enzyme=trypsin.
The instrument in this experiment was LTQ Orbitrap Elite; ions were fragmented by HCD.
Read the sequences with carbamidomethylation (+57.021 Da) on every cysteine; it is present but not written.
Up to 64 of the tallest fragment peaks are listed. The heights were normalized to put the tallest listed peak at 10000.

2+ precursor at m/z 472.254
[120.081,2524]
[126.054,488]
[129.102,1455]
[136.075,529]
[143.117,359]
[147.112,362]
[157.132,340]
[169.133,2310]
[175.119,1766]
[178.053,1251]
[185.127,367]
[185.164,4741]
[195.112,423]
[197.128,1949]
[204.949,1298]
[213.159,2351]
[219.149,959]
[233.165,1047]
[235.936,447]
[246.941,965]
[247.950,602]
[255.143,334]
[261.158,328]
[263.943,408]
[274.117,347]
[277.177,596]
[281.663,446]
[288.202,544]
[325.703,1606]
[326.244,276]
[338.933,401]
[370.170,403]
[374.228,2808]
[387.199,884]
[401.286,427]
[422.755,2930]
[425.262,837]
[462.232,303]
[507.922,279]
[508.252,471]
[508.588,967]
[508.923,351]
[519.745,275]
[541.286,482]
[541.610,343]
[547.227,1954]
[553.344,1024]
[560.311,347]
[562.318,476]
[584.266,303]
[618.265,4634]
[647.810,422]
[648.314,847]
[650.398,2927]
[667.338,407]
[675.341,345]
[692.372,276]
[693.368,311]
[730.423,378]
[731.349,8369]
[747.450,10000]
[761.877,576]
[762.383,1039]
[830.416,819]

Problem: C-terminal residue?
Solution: That is arginine (R).

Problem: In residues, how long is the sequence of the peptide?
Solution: 8 residues in total.

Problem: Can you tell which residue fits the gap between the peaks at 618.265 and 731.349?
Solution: The gap equals 113.084 and corresponds to leucine or isoleucine (L/I), which has a residue mass of 113.084.

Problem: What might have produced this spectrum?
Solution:
  LVIACPDR (high, 99%)

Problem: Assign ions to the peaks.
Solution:
- 175.119: y1
- 185.164: a2
- 213.159: b2
- 274.117: y4(2+)
- 326.244: b3
- 370.170: y3-NH3
- 387.199: y3
- 547.227: y4
- 618.265: y5
- 731.349: y6
- 830.416: y7

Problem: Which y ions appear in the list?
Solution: y1, y3, y4, y5, y6 and y7.

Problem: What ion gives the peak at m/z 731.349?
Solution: That peak, m/z 731.349, is y6: the last 6 residues (IACPDR), charge 1+.

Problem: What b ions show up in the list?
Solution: b2 and b3.